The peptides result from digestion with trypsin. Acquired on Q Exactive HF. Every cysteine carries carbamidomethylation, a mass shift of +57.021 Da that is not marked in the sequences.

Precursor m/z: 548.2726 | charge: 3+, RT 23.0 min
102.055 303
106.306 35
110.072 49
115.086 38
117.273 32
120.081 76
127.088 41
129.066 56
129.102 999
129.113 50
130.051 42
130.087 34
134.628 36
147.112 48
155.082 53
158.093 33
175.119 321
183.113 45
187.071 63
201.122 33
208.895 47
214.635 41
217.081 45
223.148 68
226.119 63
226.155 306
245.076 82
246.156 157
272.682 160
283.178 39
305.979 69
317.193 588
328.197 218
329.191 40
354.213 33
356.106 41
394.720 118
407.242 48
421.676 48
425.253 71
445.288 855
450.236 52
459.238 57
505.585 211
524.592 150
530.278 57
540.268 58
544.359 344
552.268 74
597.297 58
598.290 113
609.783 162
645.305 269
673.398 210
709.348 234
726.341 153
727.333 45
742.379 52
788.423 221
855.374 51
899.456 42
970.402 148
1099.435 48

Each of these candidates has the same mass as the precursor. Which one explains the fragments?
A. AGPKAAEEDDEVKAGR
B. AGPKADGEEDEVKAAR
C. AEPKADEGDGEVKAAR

Answer B: AGPKADGEEDEVKAAR. For the b and y ions, the match counts are 8 for A, 25 for B and 10 for C.

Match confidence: 0.99
What each peak is:
immonium E 102.055
internal GP-CO 127.088
b2 129.066
immonium R 129.113
internal GP 155.082
y1-NH3 158.093
y1 175.119
internal AD 187.071
y4-NH3++ 214.635
internal ED-CO 217.081
y4++ 223.148
b3 226.119
internal PK 226.155
internal ED 245.076
y2 246.156
y5++ 272.682
internal GPK 283.178
y3 317.193
y6-H2O++ 328.197
b4 354.213
y7++ 394.720
b5-H2O 407.242
b5 425.253
y4 445.288
y8-H2O++ 450.236
y8++ 459.238
y14+++ 505.585
y15+++ 524.592
b6 540.268
y5 544.359
y10++ 552.268
b7 597.297
y11++ 609.783
y12++ 645.305
y6 673.398
y13++ 709.348
b8 726.341
y7 788.423
b9 855.374
y8-H2O 899.456
b10 970.402
b11 1099.435